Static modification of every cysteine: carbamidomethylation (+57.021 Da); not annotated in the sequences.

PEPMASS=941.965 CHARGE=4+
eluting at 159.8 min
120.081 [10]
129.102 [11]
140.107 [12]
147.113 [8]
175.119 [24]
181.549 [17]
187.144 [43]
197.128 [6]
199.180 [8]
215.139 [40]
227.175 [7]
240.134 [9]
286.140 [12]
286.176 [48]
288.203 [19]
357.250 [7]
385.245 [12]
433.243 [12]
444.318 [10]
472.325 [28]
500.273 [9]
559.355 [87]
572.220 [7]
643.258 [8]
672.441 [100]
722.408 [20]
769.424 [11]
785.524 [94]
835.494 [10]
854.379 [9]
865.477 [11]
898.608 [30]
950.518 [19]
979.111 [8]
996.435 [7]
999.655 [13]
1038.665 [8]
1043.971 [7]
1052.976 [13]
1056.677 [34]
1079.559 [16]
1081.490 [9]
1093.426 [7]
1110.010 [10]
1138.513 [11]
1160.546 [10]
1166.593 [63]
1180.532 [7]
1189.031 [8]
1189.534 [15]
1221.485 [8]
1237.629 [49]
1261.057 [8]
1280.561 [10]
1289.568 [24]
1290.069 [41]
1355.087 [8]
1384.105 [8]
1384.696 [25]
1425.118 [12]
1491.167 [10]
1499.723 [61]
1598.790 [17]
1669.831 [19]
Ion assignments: 120.081 is Imm-F, 175.119 is y(1), 187.144 is int(LT-CO), 197.128 is int(LT-H2O), 199.180 is int(LL-CO), 215.139 is int(LT), 227.175 is int(LL), 240.134 is b(2)-H2O, 288.203 is y(2), 385.245 is int(ISK(prop)), 472.325 is y(3), 559.355 is y(4), 672.441 is y(5), 785.524 is y(6), 898.608 is y(7), 996.435 is b(17)^2+, 999.655 is y(8), 1038.665 is y(9)-H2O, 1043.971 is b(18)-H2O^2+, 1052.976 is b(18)^2+, 1056.677 is y(9), 1081.490 is b(19)^2+, 1093.426 is b(9), 1138.513 is b(21)^2+, 1189.031 is b(22)^2+, 1189.534 is b(22)^2+ 13C, 1221.485 is b(10), 1261.057 is b(24)^2+, 1280.561 is b(25)-H2O^2+, 1289.568 is b(25)^2+, 1290.069 is b(25)^2+ 13C, 1355.087 is b(26)^2+, 1425.118 is b(28)-H2O^2+
Ranked matches:
  KEAESCDCLQGFQLTHSLGGGTGSGMGTLLISK(prop)IR (45%)
  KEAESCDCLQGFQLTHSLGGGTGSGMGTLLLSK(prop)IR (45%)
Neutral mass: 3763.831 Da

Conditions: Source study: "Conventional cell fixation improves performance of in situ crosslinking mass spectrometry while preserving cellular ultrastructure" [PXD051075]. Species listed for the study: Escherichia coli and Homo sapiens. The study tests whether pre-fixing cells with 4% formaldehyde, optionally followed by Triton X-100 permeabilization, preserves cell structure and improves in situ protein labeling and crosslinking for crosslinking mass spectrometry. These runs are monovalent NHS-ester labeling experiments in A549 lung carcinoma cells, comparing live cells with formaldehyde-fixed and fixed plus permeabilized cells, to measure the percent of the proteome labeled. Recorded for this sample: strain: A549; material: cells; treatment: 4% formaldehyde fixation; dose: 1 mM labeling reagent; time: 30 min labeling; medium: Ham's F-12K with 10% FBS. Digestion of the proteins employed trypsin. Mass spectrometer: Orbitrap Eclipse. Fragmentation method: HCD.